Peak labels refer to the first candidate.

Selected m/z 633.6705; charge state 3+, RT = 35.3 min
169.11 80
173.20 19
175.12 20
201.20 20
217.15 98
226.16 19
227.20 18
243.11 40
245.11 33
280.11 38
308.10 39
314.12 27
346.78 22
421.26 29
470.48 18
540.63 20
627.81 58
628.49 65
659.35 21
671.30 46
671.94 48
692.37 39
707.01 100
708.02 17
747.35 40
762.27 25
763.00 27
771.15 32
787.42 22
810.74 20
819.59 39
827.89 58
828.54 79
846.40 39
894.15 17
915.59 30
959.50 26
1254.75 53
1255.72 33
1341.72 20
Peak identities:
- y1+, 175.12
- y3++, 201.20
- y5+, 659.35
- y6+, 787.42
- y7+, 915.59
- y10+, 1254.75
- y11+, 1341.72
- y11++, 671.30
- y12++, 707.01
- y13++, 771.15
- y14++, 827.89
- b2+, 245.11
- a2+, 217.15
- y13-H2O++ or y13-NH3++, 762.27
- y10+ M+1, 1255.72
First choice: LMNQASPEIQKEEIIR
P(correct): 99%
Alternative assignments: -
Formula: C81H139N23O27S
Calculated monoisotopic mass: 1897.9931 Da
Precursor error: -1.8 ppm
Backbone bonds with an ion: 10 of 15
Measured neutral mass: 1897.990 Da
Order taken from the database: L1-M2, P7-I9

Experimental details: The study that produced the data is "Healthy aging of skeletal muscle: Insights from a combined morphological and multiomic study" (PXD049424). The sample derives from Homo sapiens. Recorded for this sample: material: skeletal muscle biopsy; clinical group: healthy (no neuromuscular disorder); extract: whole tissue protein lysate, tryptic digest. Proteins were digested with trypsin. Instrument and fragmentation method: Orbitrap Fusion Lumos, HCD. Fragment masses are of low resolution, good to about 0.5 m/z.